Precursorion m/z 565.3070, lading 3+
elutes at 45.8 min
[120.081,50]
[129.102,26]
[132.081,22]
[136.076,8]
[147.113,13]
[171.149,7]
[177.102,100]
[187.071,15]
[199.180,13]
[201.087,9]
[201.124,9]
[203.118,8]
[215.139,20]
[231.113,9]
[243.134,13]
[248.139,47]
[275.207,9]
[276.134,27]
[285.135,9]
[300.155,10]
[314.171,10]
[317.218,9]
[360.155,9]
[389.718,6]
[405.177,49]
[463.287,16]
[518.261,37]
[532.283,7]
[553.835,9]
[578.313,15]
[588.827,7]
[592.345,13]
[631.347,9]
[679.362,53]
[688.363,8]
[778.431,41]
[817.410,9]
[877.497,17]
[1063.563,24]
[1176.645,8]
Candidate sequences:
1. (+57.02)-FAELLGEVVTDSTKK | 75%
Neutral mass: 1692.899 Da
Labelled peaks: 147.113 y1 | 275.207 y2 | 463.287 y4 | 578.313 y5 | 679.362 y6 | 778.431 y7 | 389.718 y7++ | 877.497 y8 | 1063.563 y10 | 532.283 y10++ | 1176.645 y11 | 588.827 y11++ | 276.134 b2 | 405.177 b3 | 518.261 b4 | 631.347 b5 | 688.363 b6 | 817.410 b7 | 129.102 y1-H2O | 177.102 a1 | 248.139 a2 | 187.071 GE internal | 201.087 AE internal | 201.124 VT internal | 215.139 EL-CO internal | 243.134 EL internal | 300.155 LGE internal | 314.171 AEL internal | 120.081 imm. F

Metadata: Sample source (organism): Roseburia intestinalis L1-82. The sample: strain: L1-82; genome: PRJNA30005; medium: YCFA with 0.5% acetylated galactoglucomannan; time: mid-exponential phase. The protease used was trypsin. The peptide ions were fragmented by HCD; the mass spectrometer was Q Exactive.